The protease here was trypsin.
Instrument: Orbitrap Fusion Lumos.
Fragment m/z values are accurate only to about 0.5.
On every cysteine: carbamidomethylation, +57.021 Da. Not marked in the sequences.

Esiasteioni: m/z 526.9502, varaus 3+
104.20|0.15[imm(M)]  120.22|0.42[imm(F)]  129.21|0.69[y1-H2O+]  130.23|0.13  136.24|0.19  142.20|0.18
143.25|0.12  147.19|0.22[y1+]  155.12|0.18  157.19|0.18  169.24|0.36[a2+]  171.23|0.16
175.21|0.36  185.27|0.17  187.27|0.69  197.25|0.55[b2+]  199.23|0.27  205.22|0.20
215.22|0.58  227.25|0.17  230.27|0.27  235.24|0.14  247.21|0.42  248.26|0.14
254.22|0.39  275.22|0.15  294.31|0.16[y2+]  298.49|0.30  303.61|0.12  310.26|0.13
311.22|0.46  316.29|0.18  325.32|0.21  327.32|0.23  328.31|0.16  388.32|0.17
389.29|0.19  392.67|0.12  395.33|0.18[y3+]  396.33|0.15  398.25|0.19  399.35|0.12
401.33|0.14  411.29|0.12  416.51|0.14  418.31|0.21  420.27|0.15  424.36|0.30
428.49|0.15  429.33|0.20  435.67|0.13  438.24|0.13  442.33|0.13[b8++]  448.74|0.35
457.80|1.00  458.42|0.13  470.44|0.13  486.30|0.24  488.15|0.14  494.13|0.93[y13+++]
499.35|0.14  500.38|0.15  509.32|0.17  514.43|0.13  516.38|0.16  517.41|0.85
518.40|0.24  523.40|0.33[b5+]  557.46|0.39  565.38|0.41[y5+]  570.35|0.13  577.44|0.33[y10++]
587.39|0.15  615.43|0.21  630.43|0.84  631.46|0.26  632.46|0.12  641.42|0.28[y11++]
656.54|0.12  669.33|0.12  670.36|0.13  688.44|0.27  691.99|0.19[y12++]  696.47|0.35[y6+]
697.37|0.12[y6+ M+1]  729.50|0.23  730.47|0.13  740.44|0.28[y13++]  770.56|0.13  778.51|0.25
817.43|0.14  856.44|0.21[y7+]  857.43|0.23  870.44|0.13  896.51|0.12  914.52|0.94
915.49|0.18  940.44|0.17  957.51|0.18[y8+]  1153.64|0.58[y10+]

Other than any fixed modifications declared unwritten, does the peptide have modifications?
Modifications to report: none.

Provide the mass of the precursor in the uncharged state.
1577.829 Da, where the mass equals 3 times (m/z − 1.00728).

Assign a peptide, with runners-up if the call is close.
VPTKPVTCMGLTFK 99%

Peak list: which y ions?
y1, y2, y3, y5, y6, y7, y8, y10, y11, y12 and y13.

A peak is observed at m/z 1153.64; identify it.
The ion y10+ gives the peak at m/z 1153.64; it corresponds to the last 10 residues (PVTCMGLTFK), charge 1+.

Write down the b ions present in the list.
b2, b5 and b8.